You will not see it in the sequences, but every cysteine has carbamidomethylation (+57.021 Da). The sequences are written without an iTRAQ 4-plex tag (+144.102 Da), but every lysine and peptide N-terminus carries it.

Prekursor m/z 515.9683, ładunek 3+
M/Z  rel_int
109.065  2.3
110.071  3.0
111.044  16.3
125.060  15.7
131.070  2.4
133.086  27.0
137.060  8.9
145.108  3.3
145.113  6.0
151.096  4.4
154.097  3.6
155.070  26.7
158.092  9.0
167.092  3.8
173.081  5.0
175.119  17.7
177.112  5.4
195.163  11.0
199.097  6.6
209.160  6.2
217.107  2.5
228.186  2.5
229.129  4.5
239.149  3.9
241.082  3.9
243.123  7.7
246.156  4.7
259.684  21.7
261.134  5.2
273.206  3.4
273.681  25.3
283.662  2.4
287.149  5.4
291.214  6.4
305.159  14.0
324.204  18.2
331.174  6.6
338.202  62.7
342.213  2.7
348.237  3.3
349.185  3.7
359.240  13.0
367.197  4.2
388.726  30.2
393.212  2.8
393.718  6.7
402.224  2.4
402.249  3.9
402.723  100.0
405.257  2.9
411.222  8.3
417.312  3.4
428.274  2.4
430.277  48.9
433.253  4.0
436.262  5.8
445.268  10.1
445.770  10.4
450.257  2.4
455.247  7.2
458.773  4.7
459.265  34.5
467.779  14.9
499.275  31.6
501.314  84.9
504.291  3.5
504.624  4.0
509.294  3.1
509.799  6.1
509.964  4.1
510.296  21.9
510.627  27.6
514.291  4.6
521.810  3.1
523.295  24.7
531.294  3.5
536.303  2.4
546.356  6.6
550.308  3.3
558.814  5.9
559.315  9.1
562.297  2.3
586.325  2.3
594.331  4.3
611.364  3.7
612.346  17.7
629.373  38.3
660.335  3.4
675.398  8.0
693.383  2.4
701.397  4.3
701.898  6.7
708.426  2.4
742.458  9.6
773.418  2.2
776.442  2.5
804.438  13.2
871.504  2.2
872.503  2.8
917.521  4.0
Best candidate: KEEELQAALAR
Certainty: 99%
Elemental formula: C61[13C]6H116N18[15N]2O21
Monoisotopic mass: 1544.8766 Da
Error: +4.2 ppm
Explained intensity: 57%
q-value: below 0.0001
Ion assignments: 175.119 = y1 | 246.156 = y2 | 359.240 = y3 | 430.277 = y4 | 501.314 = y5 | 629.373 = y6 | 742.458 = y7 | 871.504 = y8 | 436.262 = y8++ | 417.312 = b1 | 209.160 = b1++ | 546.356 = b2 | 273.681 = b2++ | 675.398 = b3 | 338.202 = b3++ | 804.438 = b4 | 402.723 = b4++ | 917.521 = b5 | 459.265 = b5++ | 523.295 = b6++ | 558.814 = b7++ | 594.331 = b8++ | 158.092 = y1-NH3 | 229.129 = y2-NH3 | 342.213 = y3-NH3 | 612.346 = y6-NH3 | 393.718 = b4-H2O++ | 450.257 = b5-H2O++ | 514.291 = b6-H2O++ | 550.308 = b7-NH3++ | 776.442 = a4 | 509.964 = prec-H2O+++ | 510.296 = prec-NH3+++ | 510.627 = prec-NH3+++ M+1

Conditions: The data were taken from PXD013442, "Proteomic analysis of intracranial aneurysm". Organism: Homo sapiens. Sample details: material: brain vessel tissue; groups in itraq mix: control and three intracranial aneurysm subgroups (pooled). Cleavage enzyme: trypsin. Run on LTQ Orbitrap, fragmented with HCD.